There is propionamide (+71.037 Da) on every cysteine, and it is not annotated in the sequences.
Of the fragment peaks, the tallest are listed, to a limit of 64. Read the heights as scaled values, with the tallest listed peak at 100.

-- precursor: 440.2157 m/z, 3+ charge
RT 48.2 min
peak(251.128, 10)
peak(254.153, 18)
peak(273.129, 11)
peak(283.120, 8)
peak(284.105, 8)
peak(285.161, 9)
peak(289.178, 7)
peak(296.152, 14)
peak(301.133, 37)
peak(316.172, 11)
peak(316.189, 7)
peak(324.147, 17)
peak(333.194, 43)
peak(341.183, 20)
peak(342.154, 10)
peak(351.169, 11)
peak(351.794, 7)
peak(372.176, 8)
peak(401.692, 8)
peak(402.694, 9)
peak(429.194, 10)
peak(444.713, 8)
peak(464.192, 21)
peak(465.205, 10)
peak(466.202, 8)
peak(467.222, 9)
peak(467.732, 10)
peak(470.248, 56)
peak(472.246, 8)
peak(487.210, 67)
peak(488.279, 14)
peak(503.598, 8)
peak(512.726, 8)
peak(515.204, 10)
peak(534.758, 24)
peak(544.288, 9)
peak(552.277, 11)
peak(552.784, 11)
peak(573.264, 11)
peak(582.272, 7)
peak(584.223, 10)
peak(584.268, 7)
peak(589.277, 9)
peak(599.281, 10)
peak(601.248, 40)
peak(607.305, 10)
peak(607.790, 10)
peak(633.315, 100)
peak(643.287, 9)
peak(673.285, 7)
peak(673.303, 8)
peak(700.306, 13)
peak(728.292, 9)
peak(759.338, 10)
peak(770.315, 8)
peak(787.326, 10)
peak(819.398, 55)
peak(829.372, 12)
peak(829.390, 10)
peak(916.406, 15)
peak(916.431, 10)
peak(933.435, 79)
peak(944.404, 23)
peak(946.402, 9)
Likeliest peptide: SQGINWYHWK (very high)
Modifications: none
Chemical formula: C63H83N17O15
Precursor mass error: -0.1 ppm
Intensity explained: 51%
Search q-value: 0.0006
Protein match: Tenascin-R (TNR, Q92752)
Taxon: Homo sapiens
Peptide ends: one end was not made by the enzyme
Residues the ladder does not order: S1-Q2, G3-I4, W9-K10
Fragment annotation:
peak(251.128, 10) = n/a
peak(254.153, 18) = n/a
peak(273.129, 11) = n/a
peak(283.120, 8) = n/a
peak(284.105, 8) = n/a
peak(285.161, 9) = n/a
peak(289.178, 7) = n/a
peak(296.152, 14) = n/a
peak(301.133, 37) = n/a
peak(316.172, 11) = y2-NH3
peak(316.189, 7) = n/a
peak(324.147, 17) = n/a
peak(333.194, 43) = y2
peak(341.183, 20) = n/a
peak(342.154, 10) = n/a
peak(351.169, 11) = n/a
peak(351.794, 7) = n/a
peak(372.176, 8) = n/a
peak(401.692, 8) = y5-NH3 2+
peak(402.694, 9) = n/a
peak(429.194, 10) = n/a
peak(444.713, 8) = n/a
peak(464.192, 21) = int NWY
peak(465.205, 10) = n/a
peak(466.202, 8) = n/a
peak(467.222, 9) = y6 2+
peak(467.732, 10) = n/a
peak(470.248, 56) = y3
peak(472.246, 8) = n/a
peak(487.210, 67) = int WYH
peak(488.279, 14) = n/a
peak(503.598, 8) = n/a
peak(512.726, 8) = n/a
peak(515.204, 10) = n/a
peak(534.758, 24) = n/a
peak(544.288, 9) = n/a
peak(552.277, 11) = y8 2+
peak(552.784, 11) = y8 2+ M+1
peak(573.264, 11) = n/a
peak(582.272, 7) = n/a
peak(584.223, 10) = n/a
peak(584.268, 7) = n/a
peak(589.277, 9) = n/a
peak(599.281, 10) = n/a
peak(601.248, 40) = int NWYH
peak(607.305, 10) = n/a
peak(607.790, 10) = y9-NH3 2+
peak(633.315, 100) = y4
peak(643.287, 9) = n/a
peak(673.285, 7) = int WYHW
peak(673.303, 8) = n/a
peak(700.306, 13) = n/a
peak(728.292, 9) = n/a
peak(759.338, 10) = n/a
peak(770.315, 8) = n/a
peak(787.326, 10) = n/a
peak(819.398, 55) = y5
peak(829.372, 12) = n/a
peak(829.390, 10) = n/a
peak(916.406, 15) = y6-NH3
peak(916.431, 10) = n/a
peak(933.435, 79) = y6
peak(944.404, 23) = n/a
peak(946.402, 9) = n/a

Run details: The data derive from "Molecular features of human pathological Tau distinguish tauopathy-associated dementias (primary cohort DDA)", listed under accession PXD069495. Origin (species): Homo sapiens. Pathological Tau was isolated from post-mortem brains of people with different tauopathies (Alzheimer disease, familial AD, chronic traumatic encephalopathy, corticobasal degeneration, Pick's disease, progressive supranuclear palsy, dementia with Lewy bodies) and healthy controls to map disease-specific post-translational modifications. This subset holds data-dependent acquisition runs of sarkosyl-insoluble Tau fractions from Alzheimer disease and chronic traumatic encephalopathy cases. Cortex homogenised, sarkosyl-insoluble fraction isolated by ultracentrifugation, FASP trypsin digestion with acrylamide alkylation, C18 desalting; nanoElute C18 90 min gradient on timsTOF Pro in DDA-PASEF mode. enzyme=trypsin. For these measurements the instrument was timsTOF Pro.